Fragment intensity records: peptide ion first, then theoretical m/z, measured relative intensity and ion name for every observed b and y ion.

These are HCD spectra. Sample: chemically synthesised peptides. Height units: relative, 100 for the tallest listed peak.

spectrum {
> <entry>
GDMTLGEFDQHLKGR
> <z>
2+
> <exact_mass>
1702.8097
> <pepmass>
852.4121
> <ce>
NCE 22
| MZ | I [%] | label |
| --- | --- | --- |
| 175.1190 | 5 | y(1)+ |
| 232.1404 | 24 | y(2)+ |
| 304.0962 | 5 | b(3)+ |
| 360.2354 | 18 | y(3)+ |
| 405.1439 | 15 | b(4)+ |
| 473.3195 | 10 | y(4)+ |
| 518.2279 | 10 | b(5)+ |
| 593.8018 | 14 | y(10)++ |
| 610.3784 | 10 | y(5)+ |
| 650.3439 | 23 | y(11)++ |
| 700.8677 | 26 | y(12)++ |
| 704.2920 | 14 | b(7)+ |
| 738.4370 | 41 | y(6)+ |
| 766.3879 | 100 | y(13)++ |
| 823.9014 | 6 | y(14)++ |
| 966.3873 | 21 | b(9)+ |
| 1000.5323 | 27 | y(8)+ |
| 1129.5748 | 14 | y(9)+ |
| 1186.5963 | 47 | y(10)+ |
| 1231.5048 | 6 | b(11)+ |
| 1299.6804 | 13 | y(11)+ |
| 1472.6838 | 19 | b(13)+ |
}

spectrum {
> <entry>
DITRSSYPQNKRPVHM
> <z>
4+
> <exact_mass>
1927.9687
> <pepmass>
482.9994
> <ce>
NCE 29
| MZ | I [%] | label |
| --- | --- | --- |
| 150.0583 | 3 | y(1)+ |
| 229.1183 | 6 | b(2)+ |
| 287.1172 | 3 | y(2)+ |
| 369.5344 | 13 | y(9)+++ |
| 441.2423 | 2 | y(7)++ |
| 482.9198 | 1 | b(12)+++ |
| 505.2716 | 2 | y(8)++ |
| 533.9439 | 3 | y(13)+++ |
| 553.7980 | 54 | y(9)++ |
| 567.6265 | 100 | y(14)+++ |
| 573.2991 | 3 | b(5)+ |
| 593.9798 | 3 | b(15)+++ |
| 605.3212 | 3 | y(15)+++ |
| 635.3297 | 3 | y(10)++ |
| 639.3395 | 1 | y(5)+ |
| 660.3311 | 12 | b(6)+ |
| 722.3617 | 1 | y(12)++ |
| 823.3945 | 4 | b(7)+ |
| 881.4774 | 1 | y(7)+ |
}

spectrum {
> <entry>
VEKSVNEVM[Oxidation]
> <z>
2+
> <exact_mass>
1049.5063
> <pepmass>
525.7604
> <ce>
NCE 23
| MZ | I [%] | label |
| --- | --- | --- |
| 166.0532 | 100 | y(1)+ |
| 229.1183 | 19 | b(2)+ |
| 265.1216 | 22 | y(2)+ |
| 357.2133 | 4 | b(3)+ |
| 393.7032 | 7 | b(7)++ |
| 394.1642 | 3 | y(3)+ |
| 443.2375 | 9 | b(8)++ |
| 476.2262 | 2 | y(8)++ |
| 508.2072 | 10 | y(4)+ |
| 543.3137 | 10 | b(5)+ |
| 607.2756 | 1 | y(5)+ |
| 657.3566 | 19 | b(6)+ |
| 694.3076 | 8 | y(6)+ |
| 786.3992 | 26 | b(7)+ |
| 822.4026 | 31 | y(7)+ |
| 885.4677 | 79 | b(8)+ |
| 951.4452 | 7 | y(8)+ |
}

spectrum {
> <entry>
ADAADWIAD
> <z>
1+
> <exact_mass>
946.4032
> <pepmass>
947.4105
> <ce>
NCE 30
| MZ | I [%] | label |
| --- | --- | --- |
| 258.1085 | 78 | b(3)+ |
| 329.1456 | 23 | b(4)+ |
| 444.1725 | 100 | b(5)+ |
| 504.2453 | 13 | y(4)+ |
| 630.2518 | 87 | b(6)+ |
| 690.3093 | 15 | y(6)+ |
| 743.3359 | 30 | b(7)+ |
}

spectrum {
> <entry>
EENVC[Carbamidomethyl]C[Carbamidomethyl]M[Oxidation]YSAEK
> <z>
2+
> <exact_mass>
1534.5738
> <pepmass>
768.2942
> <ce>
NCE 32
| MZ | I [%] | label |
| --- | --- | --- |
| 147.1128 | 23 | y(1)+ |
| 259.0925 | 36 | b(2)+ |
| 276.1554 | 16 | y(2)+ |
| 347.1925 | 24 | y(3)+ |
| 373.1354 | 44 | b(3)+ |
| 434.2245 | 42 | y(4)+ |
| 472.2038 | 9 | b(4)+ |
| 532.6959 | 27 | y(8)++ |
| 597.2878 | 31 | y(5)+ |
| 639.2516 | 3 | y(10)++ |
| 744.3232 | 20 | y(6)+ |
| 904.3539 | 49 | y(7)+ |
| 1064.3845 | 100 | y(8)+ |
| 1163.4530 | 18 | y(9)+ |
| 1277.4958 | 12 | y(10)+ |
}

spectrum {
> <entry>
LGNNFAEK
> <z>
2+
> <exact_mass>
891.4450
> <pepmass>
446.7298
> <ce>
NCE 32
| MZ | I [%] | label |
| --- | --- | --- |
| 147.1128 | 27 | y(1)+ |
| 171.1128 | 25 | b(2)+ |
| 276.1554 | 23 | y(2)+ |
| 285.1557 | 4 | b(3)+ |
| 347.1925 | 40 | y(3)+ |
| 399.1987 | 2 | b(4)+ |
| 494.2609 | 24 | y(4)+ |
| 546.2671 | 2 | b(5)+ |
| 608.3038 | 17 | y(5)+ |
| 722.3468 | 28 | y(6)+ |
| 779.3682 | 100 | y(7)+ |
}

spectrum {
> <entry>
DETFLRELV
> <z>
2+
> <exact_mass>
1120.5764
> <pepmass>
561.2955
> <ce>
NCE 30
| MZ | I [%] | label |
| --- | --- | --- |
| 118.0863 | 33 | y(1)+ |
| 231.1703 | 10 | y(2)+ |
| 245.0768 | 89 | b(2)+ |
| 346.1245 | 28 | b(3)+ |
| 388.7369 | 4 | y(6)++ |
| 439.2607 | 5 | y(7)++ |
| 446.2140 | 4 | b(7)++ |
| 516.3140 | 40 | y(4)+ |
| 629.3981 | 72 | y(5)+ |
| 762.3781 | 11 | b(6)+ |
| 776.4665 | 73 | y(6)+ |
| 877.5142 | 100 | y(7)+ |
| 891.4207 | 48 | b(7)+ |
| 1004.5048 | 21 | b(8)+ |
}

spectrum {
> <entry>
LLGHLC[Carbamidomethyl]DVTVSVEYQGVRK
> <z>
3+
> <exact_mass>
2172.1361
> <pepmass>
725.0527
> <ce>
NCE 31
| MZ | I [%] | label |
| --- | --- | --- |
| 147.1128 | 16 | y(1)+ |
| 227.1754 | 10 | b(2)+ |
| 294.1848 | 4 | y(5)++ |
| 303.2139 | 10 | y(2)+ |
| 375.7165 | 20 | y(6)++ |
| 402.2823 | 3 | y(3)+ |
| 405.2024 | 10 | b(7)++ |
| 421.2558 | 20 | b(4)+ |
| 440.2378 | 12 | y(7)++ |
| 454.7366 | 4 | b(8)++ |
| 459.3038 | 40 | y(4)+ |
| 489.7720 | 16 | y(8)++ |
| 505.2604 | 29 | b(9)++ |
| 533.2880 | 29 | y(9)++ |
| 534.3398 | 19 | b(5)+ |
| 554.7946 | 3 | b(10)++ |
| 582.8222 | 13 | y(10)++ |
| 587.3624 | 42 | y(5)+ |
| 598.3106 | 12 | b(11)++ |
| 633.3461 | 5 | y(11)++ |
| 682.8802 | 8 | y(12)++ |
| 694.3705 | 9 | b(6)+ |
| 740.3937 | 3 | y(13)++ |
| 750.4257 | 79 | y(6)+ |
| 809.3975 | 28 | b(7)+ |
| 820.4091 | 22 | y(14)++ |
| 857.9271 | 14 | b(15)++ |
| 876.9511 | 19 | y(15)++ |
| 879.4683 | 100 | y(7)+ |
| 908.4658 | 41 | b(8)+ |
| 945.4805 | 5 | y(16)++ |
| 973.9913 | 22 | y(17)++ |
| 978.5367 | 36 | y(8)+ |
| 1009.5135 | 38 | b(9)+ |
| 1030.5333 | 4 | y(18)++ |
| 1065.5687 | 81 | y(9)+ |
| 1108.5819 | 9 | b(10)+ |
| 1164.6372 | 20 | y(10)+ |
| 1195.6140 | 11 | b(11)+ |
| 1265.6848 | 11 | y(11)+ |
}

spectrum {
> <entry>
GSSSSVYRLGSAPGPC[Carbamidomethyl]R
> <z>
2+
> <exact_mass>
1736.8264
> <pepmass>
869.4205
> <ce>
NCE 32
| MZ | I [%] | label |
| --- | --- | --- |
| 175.1190 | 73 | y(1)+ |
| 335.1496 | 6 | y(2)+ |
| 406.1569 | 6 | b(5)+ |
| 432.2024 | 10 | y(3)+ |
| 489.2238 | 15 | y(4)+ |
| 505.2253 | 8 | b(6)+ |
| 535.7798 | 6 | y(10)++ |
| 586.2766 | 100 | y(5)+ |
| 617.3115 | 8 | y(11)++ |
| 657.3137 | 27 | y(6)+ |
| 666.8457 | 12 | y(12)++ |
| 744.3458 | 17 | y(7)+ |
| 753.8777 | 10 | y(14)++ |
| 797.3937 | 17 | y(15)++ |
| 801.3672 | 85 | y(8)+ |
| 824.3897 | 71 | b(8)+ |
| 840.9097 | 8 | y(16)++ |
| 914.4512 | 88 | y(9)+ |
| 937.4738 | 19 | b(9)+ |
| 1081.5272 | 19 | b(11)+ |
| 1152.5643 | 90 | b(12)+ |
| 1233.6157 | 8 | y(11)+ |
| 1306.6385 | 31 | b(14)+ |
| 1403.6914 | 10 | b(15)+ |
| 1563.7220 | 10 | b(16)+ |
}

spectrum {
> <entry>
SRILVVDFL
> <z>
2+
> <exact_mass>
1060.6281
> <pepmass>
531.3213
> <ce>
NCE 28
| MZ | I [%] | label |
| --- | --- | --- |
| 132.1019 | 17 | y(1)+ |
| 244.1404 | 1 | b(2)+ |
| 279.1703 | 23 | y(2)+ |
| 334.7263 | 2 | b(6)++ |
| 392.2398 | 3 | b(7)++ |
| 394.1973 | 2 | y(3)+ |
| 470.3085 | 7 | b(4)+ |
| 493.2657 | 1 | y(4)+ |
| 569.3770 | 29 | b(5)+ |
| 668.4454 | 27 | b(6)+ |
| 783.4723 | 100 | b(7)+ |
| 930.5407 | 33 | b(8)+ |
}

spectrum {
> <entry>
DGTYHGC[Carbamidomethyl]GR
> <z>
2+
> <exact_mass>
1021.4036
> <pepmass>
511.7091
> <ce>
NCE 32
| MZ | I [%] | label |
| --- | --- | --- |
| 173.0557 | 5 | b(2)+ |
| 175.1190 | 4 | y(1)+ |
| 232.1404 | 5 | y(2)+ |
| 274.1034 | 28 | b(3)+ |
| 293.6294 | 70 | y(5)++ |
| 375.1610 | 32 | y(6)++ |
| 392.1711 | 8 | y(3)+ |
| 425.6849 | 13 | y(7)++ |
| 449.1925 | 100 | y(4)+ |
| 454.1956 | 53 | y(8)++ |
| 574.2256 | 8 | b(5)+ |
| 586.2515 | 85 | y(5)+ |
| 749.3148 | 28 | y(6)+ |
| 850.3624 | 3 | y(7)+ |
}

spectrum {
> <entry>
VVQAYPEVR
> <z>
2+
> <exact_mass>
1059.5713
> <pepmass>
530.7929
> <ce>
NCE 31
| MZ | I [%] | label |
| --- | --- | --- |
| 175.1190 | 13 | y(1)+ |
| 199.1441 | 36 | b(2)+ |
| 250.6450 | 28 | y(4)++ |
| 274.1874 | 21 | y(2)+ |
| 327.2027 | 29 | b(3)+ |
| 332.1767 | 8 | y(5)++ |
| 398.2398 | 14 | b(4)+ |
| 403.2299 | 7 | y(3)+ |
| 431.7245 | 11 | y(7)++ |
| 481.2587 | 5 | y(8)++ |
| 500.2827 | 88 | y(4)+ |
| 561.3031 | 3 | b(5)+ |
| 663.3461 | 53 | y(5)+ |
| 734.3832 | 96 | y(6)+ |
| 862.4418 | 100 | y(7)+ |
| 961.5101 | 4 | y(8)+ |
}

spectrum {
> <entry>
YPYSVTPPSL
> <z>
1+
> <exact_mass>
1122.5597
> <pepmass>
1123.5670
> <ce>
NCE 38
| MZ | I [%] | label |
| --- | --- | --- |
| 132.1019 | 1 | y(1)+ |
| 219.1339 | 10 | y(2)+ |
| 261.1234 | 45 | b(2)+ |
| 316.1867 | 57 | y(3)+ |
| 413.2395 | 100 | y(4)+ |
| 424.1867 | 7 | b(3)+ |
| 511.2187 | 12 | b(4)+ |
| 514.2871 | 3 | y(5)+ |
| 610.2871 | 1 | b(5)+ |
| 711.3348 | 1 | b(6)+ |
}

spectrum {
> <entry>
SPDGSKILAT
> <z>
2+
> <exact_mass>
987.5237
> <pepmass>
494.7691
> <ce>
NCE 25
| MZ | I [%] | label |
| --- | --- | --- |
| 120.0655 | 53 | y(1)+ |
| 185.0921 | 33 | b(2)+ |
| 191.1026 | 33 | y(2)+ |
| 300.1190 | 18 | b(3)+ |
| 304.1867 | 3 | y(3)+ |
| 357.1405 | 5 | b(4)+ |
| 399.7214 | 12 | b(8)++ |
| 402.7267 | 2 | y(8)++ |
| 435.2400 | 43 | b(9)++ |
| 444.1725 | 7 | b(5)+ |
| 451.2531 | 100 | y(9)++ |
| 545.3657 | 6 | y(5)+ |
| 572.2675 | 8 | b(6)+ |
| 632.3978 | 7 | y(6)+ |
| 689.4192 | 23 | y(7)+ |
| 798.4356 | 58 | b(8)+ |
| 804.4462 | 55 | y(8)+ |
| 869.4727 | 65 | b(9)+ |
| 901.4989 | 4 | y(9)+ |
}